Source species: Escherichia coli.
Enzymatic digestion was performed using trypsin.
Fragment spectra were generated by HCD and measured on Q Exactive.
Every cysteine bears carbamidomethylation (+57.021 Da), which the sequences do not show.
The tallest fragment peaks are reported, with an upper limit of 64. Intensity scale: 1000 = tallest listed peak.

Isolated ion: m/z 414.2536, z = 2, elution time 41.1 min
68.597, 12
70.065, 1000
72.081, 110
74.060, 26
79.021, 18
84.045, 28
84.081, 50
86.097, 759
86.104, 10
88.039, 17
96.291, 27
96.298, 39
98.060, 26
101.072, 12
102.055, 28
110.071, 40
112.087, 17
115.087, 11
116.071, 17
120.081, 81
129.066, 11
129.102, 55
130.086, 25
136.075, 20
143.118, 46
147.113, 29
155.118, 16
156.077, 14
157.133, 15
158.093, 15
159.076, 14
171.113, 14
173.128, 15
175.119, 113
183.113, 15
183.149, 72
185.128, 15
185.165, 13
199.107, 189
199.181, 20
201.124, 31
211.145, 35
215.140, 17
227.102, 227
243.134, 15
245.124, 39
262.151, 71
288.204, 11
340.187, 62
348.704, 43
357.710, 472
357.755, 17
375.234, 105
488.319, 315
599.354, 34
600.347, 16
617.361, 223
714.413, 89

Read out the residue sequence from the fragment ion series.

Charge 2+ and m/z 414.2536 put the neutral mass of the precursor at 826.493 Da.

The y series goes from the C-terminus, and its starting value is water plus a proton (19.018):
y1 175.119: +156.101 = R
y2 262.151: +87.032 = S
y3 375.234: +113.083 = L/I
y4 488.319: +113.085 = L/I
y5 617.361: +129.042 = E
y6 714.413: +97.052 = P
End of the y ladder to MH+: 113.09 = L/I

b ions: N-terminus first, starting mass one proton (1.007):
b2 211.145: +210.138 = maybe L/I + P; order not shown
b3 340.187: +129.042 = E

The spectrum matches LPELLSR, whose calculated mass is 826.491 Da. Telling L from I takes more than these masses.

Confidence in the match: 99%
Explained peaks:
ion	m/z
immonium P	70.07
immonium L/I	86.10
y6^2	357.71
y4	488.32
int(PE)	227.10
y5	617.36
int(PE-28)	199.11
y1	175.12
y3	375.23
y6	714.41
a2	183.15
y2	262.15
b3	340.19
y6-18^2	348.70
y2-17	245.12
b2	211.15
y5-18	599.35
int(LS)	201.12
immonium E-18	84.05
immonium E	102.06
int(EL-28)	215.14
immonium R-17	112.09
int(EL)	243.13
y1-17	158.09
int(LS-28)	173.13
int(LS-18)	183.11